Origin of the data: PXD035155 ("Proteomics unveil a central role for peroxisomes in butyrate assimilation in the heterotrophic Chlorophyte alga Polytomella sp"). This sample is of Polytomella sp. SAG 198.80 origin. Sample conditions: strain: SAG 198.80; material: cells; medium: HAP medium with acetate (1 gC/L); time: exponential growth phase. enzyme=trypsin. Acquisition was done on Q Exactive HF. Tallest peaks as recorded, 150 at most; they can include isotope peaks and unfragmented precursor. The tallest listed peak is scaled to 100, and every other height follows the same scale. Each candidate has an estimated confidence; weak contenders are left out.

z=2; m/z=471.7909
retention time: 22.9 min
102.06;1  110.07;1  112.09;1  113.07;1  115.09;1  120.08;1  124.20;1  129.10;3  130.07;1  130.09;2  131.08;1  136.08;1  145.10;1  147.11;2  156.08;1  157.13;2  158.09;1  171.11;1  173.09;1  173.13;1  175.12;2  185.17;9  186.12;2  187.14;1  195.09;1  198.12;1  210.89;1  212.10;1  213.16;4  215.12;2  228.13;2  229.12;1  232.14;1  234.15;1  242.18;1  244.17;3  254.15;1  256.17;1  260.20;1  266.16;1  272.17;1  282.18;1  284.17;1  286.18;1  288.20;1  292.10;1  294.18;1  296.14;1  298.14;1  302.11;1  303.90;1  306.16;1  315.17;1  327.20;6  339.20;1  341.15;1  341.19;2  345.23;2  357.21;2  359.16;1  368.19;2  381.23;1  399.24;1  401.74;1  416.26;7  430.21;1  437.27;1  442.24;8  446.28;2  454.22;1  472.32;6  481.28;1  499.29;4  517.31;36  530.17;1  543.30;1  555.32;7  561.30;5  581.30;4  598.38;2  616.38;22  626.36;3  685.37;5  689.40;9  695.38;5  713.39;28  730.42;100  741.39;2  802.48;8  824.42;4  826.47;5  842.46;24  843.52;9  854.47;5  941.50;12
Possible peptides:
1. VLNVTALGR, 99%
Calculated mass: 941.5658 Da
Matched intensity: 56%
Backbone bonds with an ion: 7 of 8
Order not shown by the fragments: V1-L2
Assigned peaks: y7 730.42, y5 517.31, y7-NH3 713.39, y6 616.38, a2 185.17, y4 416.26, b3 327.20, y8-NH3 826.47, b2 213.16, y1 175.12, int. LN 228.13, y3 345.23, int. TA 173.09, y2 232.14, y4-NH3 399.24, int. TA-CO 145.10, int. TAL 286.18, int. NVT 315.17, y1-NH3 158.09, immonium R-NH3 112.09
Likely also present: IGTAEVESALTGHK [z=3] - y1 147.11, b2 171.11, y2 284.17, y3 341.19, y4 442.24, y5 555.32, y9 941.50